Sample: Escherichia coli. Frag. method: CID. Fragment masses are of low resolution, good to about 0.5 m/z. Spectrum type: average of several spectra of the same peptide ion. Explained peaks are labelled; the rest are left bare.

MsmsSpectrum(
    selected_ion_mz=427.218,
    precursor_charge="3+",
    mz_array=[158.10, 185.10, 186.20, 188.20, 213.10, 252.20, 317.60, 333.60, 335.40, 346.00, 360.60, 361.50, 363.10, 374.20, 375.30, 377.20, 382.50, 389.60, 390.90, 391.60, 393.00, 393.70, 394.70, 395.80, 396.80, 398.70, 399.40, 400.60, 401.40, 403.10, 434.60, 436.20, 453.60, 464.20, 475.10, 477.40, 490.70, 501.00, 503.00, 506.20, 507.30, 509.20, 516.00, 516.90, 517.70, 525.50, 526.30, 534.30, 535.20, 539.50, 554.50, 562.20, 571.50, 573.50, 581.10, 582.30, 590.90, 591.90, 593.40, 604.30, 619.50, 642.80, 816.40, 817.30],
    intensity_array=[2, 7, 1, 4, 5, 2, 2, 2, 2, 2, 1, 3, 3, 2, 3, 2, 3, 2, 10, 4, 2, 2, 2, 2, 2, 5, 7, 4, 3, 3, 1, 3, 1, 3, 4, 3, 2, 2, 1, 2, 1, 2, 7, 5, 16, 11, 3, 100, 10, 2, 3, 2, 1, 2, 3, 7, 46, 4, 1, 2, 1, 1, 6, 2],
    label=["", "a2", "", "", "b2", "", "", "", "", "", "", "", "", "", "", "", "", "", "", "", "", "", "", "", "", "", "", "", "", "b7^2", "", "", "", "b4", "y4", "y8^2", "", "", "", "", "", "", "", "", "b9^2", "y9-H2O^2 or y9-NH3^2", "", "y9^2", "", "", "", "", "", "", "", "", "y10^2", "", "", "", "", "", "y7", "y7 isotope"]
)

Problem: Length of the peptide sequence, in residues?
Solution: It has 11 residues.

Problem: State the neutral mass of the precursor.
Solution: 1278.632 Da, where the mass equals 3 times (m/z − 1.00728).

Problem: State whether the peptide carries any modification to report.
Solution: No, nothing to report.

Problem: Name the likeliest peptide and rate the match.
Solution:
- VLNHPDETQAR	99%

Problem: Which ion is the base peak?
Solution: mz=534.30; ion=y9^2; description=the last 9 residues (NHPDETQAR), charge 2+

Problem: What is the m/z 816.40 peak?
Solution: For m/z 816.40, the assignment is y7: the last 7 residues (PDETQAR), charge 1+.